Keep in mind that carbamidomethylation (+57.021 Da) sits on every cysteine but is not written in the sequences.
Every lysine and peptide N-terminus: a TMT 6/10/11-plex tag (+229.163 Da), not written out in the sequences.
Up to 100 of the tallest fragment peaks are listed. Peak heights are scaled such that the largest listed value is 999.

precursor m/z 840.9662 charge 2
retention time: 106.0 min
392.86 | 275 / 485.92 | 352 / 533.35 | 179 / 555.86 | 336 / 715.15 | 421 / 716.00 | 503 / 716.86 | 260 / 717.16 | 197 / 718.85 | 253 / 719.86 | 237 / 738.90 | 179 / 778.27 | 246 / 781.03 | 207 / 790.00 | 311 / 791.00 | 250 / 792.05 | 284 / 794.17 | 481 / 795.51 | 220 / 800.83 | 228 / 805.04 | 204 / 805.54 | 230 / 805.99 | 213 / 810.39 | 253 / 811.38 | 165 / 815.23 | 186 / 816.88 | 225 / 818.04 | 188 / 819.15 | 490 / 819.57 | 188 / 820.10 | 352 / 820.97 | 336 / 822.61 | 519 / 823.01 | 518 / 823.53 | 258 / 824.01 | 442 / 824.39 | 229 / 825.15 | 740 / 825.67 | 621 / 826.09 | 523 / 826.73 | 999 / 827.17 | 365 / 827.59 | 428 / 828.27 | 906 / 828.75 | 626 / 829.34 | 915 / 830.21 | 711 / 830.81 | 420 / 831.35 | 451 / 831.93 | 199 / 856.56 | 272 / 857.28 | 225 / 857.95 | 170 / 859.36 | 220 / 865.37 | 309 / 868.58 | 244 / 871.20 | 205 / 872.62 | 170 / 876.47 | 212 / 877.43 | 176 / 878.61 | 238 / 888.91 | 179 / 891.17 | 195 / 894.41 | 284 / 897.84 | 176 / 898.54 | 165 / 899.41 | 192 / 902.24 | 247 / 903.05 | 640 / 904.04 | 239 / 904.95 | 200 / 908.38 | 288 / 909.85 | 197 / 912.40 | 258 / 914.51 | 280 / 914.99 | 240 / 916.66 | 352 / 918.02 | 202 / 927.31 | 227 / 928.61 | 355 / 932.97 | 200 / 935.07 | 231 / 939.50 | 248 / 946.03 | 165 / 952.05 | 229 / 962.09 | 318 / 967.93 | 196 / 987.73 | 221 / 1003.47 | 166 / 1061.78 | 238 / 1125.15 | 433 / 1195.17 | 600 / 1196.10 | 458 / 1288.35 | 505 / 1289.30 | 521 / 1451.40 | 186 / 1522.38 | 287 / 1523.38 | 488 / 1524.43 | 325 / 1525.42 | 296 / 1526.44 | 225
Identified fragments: y4+ = 485.92; y6+ +YE = 778.27; y7+ +L = 891.17; y8+ +A = 962.09; y9+ +Y = 1125.15; y10+ +Y = 1288.35; b1+ +Y = 392.86; b2+ +Y = 555.86; b4+ +YA = 790.00; b5+ +L = 903.05; b7+ +YE = 1195.17; b5+ isotope = 904.04; b7+ isotope = 1196.10
Top hit: YYYALYELVVR, 90%
Modifications: only the fixed ones
Formula: C80[13C]4H122N15[15N]O20
Calculated mass: 1679.9126 Da
Mass error: +3.1 ppm
Matched intensity: 15%
Bond coverage: 6 of 10
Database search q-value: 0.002
Taxon: Homo sapiens
Order not fixed by the main ion series: Y6-E7, L8-R11

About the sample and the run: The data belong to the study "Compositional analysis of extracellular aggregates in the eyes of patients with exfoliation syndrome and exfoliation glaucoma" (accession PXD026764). Sample source (organism): Homo sapiens. Conditions of this sample: material: lens capsule; fraction: 35% acetonitrile elution step. The digest was prepared with trypsin. These are CID spectra acquired on Orbitrap Fusion. Low-resolution MS/MS; allow 0.5 m/z on fragment masses.